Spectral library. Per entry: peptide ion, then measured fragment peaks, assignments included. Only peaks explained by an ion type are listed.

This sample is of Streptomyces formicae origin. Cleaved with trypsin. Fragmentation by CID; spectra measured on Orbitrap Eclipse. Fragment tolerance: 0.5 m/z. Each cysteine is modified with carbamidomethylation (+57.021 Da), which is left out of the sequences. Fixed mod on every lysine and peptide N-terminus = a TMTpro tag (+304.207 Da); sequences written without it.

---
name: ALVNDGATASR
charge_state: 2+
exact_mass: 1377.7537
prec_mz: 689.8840
mz: [348.20, 376.25, 434.22, 489.35, 544.21, 562.31, 563.36, 588.42, 677.40, 680.92, 702.39, 774.38, 791.41, 817.50, 818.37, 874.61, 890.46, 945.52, 1003.58, 1004.47, 1046.63, 1117.65, 1204.66]
intensity: [35, 167, 22, 146, 22, 999, 82, 130, 65, 287, 28, 23, 125, 852, 84, 24, 139, 61, 244, 22, 26, 37, 65]
annotation: ["a1", "b1", "y4", "b2", "y6-H2O", "y6", "y6 iso1", "b3", "y7", "p-H2O²⁺", "b4", "y8-NH3", "y8", "b5", "b5 iso1", "b6", "y9", "b7", "y10", "y10 iso1", "b8", "b9", "b10"]
Estimated confidence: high, 99%

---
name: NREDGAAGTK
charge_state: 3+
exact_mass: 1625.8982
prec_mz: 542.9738
mz: [410.20, 451.28, 537.33, 609.40, 808.48, 809.44]
intensity: [999, 129, 325, 116, 434, 92]
annotation: ["b4²⁺", "y1", "p-H2O³⁺", "y3", "y6", "y6 iso1"]
Estimated confidence: fairly high, 90%

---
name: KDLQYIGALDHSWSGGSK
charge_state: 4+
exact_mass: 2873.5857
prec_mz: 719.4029
mz: [426.74, 451.29, 547.46, 595.35, 628.89, 651.07, 652.34, 653.39, 685.39, 739.43, 740.36, 863.97, 925.51, 926.54, 1012.55]
intensity: [246, 280, 141, 163, 172, 999, 484, 126, 135, 525, 167, 400, 341, 171, 201]
annotation: ["b2²⁺", "y1", "b4²⁺", "y3", "b5²⁺", "b12³⁺", "y4", "y4 iso1", "b6²⁺", "y5", "y5 iso1", "b10²⁺", "y6", "y6 iso1", "y7"]
Estimated confidence: high, 99%